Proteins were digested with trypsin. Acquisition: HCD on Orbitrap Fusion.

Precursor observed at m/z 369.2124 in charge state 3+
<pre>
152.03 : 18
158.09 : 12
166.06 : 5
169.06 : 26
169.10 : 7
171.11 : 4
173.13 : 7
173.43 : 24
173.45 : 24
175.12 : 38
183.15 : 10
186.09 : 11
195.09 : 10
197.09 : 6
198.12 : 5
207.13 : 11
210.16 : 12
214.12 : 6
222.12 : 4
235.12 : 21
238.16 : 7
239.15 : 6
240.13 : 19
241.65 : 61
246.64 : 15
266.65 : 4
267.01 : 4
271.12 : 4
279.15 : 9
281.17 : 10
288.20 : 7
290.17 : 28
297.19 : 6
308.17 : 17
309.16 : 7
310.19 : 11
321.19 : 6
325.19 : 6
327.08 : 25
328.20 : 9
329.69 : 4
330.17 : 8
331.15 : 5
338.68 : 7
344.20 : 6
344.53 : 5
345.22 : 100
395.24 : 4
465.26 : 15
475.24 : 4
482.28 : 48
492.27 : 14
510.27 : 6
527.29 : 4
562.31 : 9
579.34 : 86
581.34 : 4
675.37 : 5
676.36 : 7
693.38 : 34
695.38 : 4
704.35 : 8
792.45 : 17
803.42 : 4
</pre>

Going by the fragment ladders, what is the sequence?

From precursor m/z 369.2124 and charge 3+, the neutral mass comes to 1104.615 Da.

Start at 19.018 (water plus a proton) and follow the y series from the C-terminus:
y1 175.12: +156.10 = R
y2 288.20: +113.08 = L/I
y3 345.22: +57.02 = G
y4 482.28: +137.06 = H
y5 579.34: +97.06 = P
y6 693.38: +114.04 = N
y7 792.45: +99.07 = V
Difference between MH+ and the last y ion: 313.17 = a stretch of undetermined residues

With a proton (1.007) as the starting point, the b ladder from the N-terminus reads:
b2 186.09: +185.08 = a gap consistent with A + N, or G + Q
b ion 527.29: +341.20 = a stretch of undetermined residues

The complement of y 792.45 lies 128.09 from b 186.09: K

What the steps support is <gap 185.08>KVNPHGLR; they leave the rest open. L is written for L/I.

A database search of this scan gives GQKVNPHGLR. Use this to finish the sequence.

185.08: GQ, 185.080 by calculation
The whole peptide comes to 1104.615 Da, against 1104.615 measured.

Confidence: very strong
Annotation: y3 at 345.22, y5 at 579.34, y4++ at 241.65, y4 at 482.28, y1 at 175.12, y6 at 693.38, y5++ at 290.17, b2-NH3 at 169.06, internal PH at 235.12, y7 at 792.45, internal HGL at 308.17, y4-NH3 at 465.26, a2 at 158.09, b2 at 186.09, internal PH-CO at 207.13, internal HG at 195.09, y5-NH3 at 562.31, y3-NH3 at 328.20, y6-NH3++ at 338.68, y2 at 288.20, y6-NH3 at 676.36, b5-NH3 at 510.27, internal VN at 214.12, b4-H2O++ at 198.12, b5 at 527.29, b4-H2O at 395.24, internal GL at 171.11